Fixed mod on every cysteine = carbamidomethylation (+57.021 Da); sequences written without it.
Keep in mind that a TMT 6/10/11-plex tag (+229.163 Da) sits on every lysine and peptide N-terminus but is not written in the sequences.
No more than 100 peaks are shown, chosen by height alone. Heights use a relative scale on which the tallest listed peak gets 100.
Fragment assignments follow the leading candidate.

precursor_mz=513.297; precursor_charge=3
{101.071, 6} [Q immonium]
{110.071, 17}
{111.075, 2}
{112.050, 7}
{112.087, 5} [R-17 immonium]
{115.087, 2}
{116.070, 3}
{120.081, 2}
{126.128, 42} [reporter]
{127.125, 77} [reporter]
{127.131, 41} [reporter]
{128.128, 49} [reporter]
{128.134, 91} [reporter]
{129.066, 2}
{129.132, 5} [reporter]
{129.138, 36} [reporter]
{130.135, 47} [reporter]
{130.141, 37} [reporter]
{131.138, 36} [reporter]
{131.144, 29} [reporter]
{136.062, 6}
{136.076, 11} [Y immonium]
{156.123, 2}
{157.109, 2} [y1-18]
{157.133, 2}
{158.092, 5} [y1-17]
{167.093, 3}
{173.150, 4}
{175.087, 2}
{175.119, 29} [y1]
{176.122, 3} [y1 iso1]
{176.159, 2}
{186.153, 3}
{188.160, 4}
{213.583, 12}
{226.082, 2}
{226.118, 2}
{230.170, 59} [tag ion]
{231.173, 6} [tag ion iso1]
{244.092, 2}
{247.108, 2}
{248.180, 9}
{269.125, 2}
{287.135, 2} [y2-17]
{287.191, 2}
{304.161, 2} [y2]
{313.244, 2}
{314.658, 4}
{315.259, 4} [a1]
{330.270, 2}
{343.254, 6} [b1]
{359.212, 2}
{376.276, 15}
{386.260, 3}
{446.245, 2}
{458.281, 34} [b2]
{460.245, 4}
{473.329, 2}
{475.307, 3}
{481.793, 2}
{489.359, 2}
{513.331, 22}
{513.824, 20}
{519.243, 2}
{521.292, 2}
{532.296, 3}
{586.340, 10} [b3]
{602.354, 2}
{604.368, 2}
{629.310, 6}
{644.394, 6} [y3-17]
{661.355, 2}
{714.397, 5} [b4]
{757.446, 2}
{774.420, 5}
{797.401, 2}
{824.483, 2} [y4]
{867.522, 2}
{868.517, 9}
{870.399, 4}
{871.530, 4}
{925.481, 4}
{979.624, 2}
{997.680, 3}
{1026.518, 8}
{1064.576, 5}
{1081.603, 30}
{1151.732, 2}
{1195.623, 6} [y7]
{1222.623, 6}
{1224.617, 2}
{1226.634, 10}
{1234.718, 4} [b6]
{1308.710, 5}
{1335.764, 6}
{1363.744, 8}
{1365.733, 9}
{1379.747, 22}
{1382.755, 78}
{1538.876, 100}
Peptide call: LDQQYKER
Reliability: 99%
Other candidates: none found
Monoisotopic mass: 1536.8666 Da | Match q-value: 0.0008 | From protein: Sin3 histone deacetylase corepressor complex component SDS3 (SUDS3, Q9H7L9) | Protein positions: 102-109 | Neutral mass: 1536.869 Da | Residues the ladder does not order: Y5-K6

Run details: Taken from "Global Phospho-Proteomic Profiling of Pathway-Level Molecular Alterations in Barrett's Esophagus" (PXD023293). The sample is from Homo sapiens. Recorded for this sample: material: esophageal biopsy; multiplexed: Barrett's esophagus, paired adjacent normal and non-Barrett's control biopsies. Protein digestion was performed with trypsin. Which instrument? Q Exactive HF-X. Note that fragments of known charge are reported as if singly charged.